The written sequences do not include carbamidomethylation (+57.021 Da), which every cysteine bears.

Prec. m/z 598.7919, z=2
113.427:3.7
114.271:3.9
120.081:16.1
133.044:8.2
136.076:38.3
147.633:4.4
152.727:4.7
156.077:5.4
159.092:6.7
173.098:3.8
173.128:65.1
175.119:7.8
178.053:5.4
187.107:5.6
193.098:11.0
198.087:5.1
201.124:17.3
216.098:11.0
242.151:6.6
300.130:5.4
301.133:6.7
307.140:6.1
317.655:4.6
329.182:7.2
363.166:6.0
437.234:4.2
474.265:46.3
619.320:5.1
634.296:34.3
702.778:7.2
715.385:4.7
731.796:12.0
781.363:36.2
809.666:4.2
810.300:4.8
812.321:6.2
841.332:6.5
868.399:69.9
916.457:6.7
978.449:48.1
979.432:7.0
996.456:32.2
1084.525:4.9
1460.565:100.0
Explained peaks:
y1 +R	175.12
y4 +PTT	474.27
y5 +C	634.30
y5²⁺	317.66
y6 +F	781.36
y7 +S	868.40
y8 +Q	996.46
b2 +SL	201.12
b3 +Q	329.18
y8-H2O	978.45
y8-NH3	979.43
a2	173.13
int. QS-H2O	198.09
int. QS	216.10
int. LQ	242.15
int. QSF	363.17
F immonium	120.08
C(cam) immonium	133.04
Likeliest peptide: SLQSFCPTTR
Reliability: 99%
Runners-up: none
PTMs: only the fixed ones; Calculated monoisotopic mass: 1195.5656 Da; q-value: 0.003; Protein match: AMP deaminase 2 (AMPD2, Q01433); Protein positions: 204-213; Protein's organism: Homo sapiens

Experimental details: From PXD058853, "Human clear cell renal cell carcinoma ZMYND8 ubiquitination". The sample under study is from Homo sapiens. Sample conditions: strain: HEK293T; material: cell lysate immunoprecipitate; genotype: overexpression of tagged ZMYND8, ubiquitin and SPOP. Digestion enzyme: trypsin. Spectra from LTQ Orbitrap Elite. Note that fragments of known charge are reported as if singly charged.